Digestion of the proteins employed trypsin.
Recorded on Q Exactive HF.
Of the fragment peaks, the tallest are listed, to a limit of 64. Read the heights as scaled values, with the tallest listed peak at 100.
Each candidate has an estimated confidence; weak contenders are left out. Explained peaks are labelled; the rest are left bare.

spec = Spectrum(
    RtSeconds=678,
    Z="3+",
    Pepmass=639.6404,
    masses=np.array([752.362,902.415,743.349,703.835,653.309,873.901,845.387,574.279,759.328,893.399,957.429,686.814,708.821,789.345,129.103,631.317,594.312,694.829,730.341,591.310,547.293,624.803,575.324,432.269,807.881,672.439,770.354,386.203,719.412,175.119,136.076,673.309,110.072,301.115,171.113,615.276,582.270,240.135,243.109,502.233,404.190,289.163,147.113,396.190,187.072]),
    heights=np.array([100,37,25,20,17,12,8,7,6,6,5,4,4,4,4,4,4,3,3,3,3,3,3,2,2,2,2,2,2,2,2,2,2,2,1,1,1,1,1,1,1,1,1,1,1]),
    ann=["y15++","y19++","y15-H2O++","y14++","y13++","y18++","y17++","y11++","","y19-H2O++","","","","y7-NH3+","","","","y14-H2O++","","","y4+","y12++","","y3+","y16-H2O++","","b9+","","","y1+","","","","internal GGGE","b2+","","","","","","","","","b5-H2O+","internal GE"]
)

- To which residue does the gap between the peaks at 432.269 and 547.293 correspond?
  The step is 115.024; aspartate (D) has residue mass 115.027 and matches it.

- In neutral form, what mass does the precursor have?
  Evaluating 3 × (m/z − 1.00728) gives 1915.899 Da.

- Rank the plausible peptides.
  {"LGGGEPTGTGNGLGSDDRTR": "99%"}

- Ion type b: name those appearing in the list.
  b2 and b9.

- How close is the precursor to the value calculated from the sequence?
  We calculate m/z 639.6401, so the error is +0.5 ppm.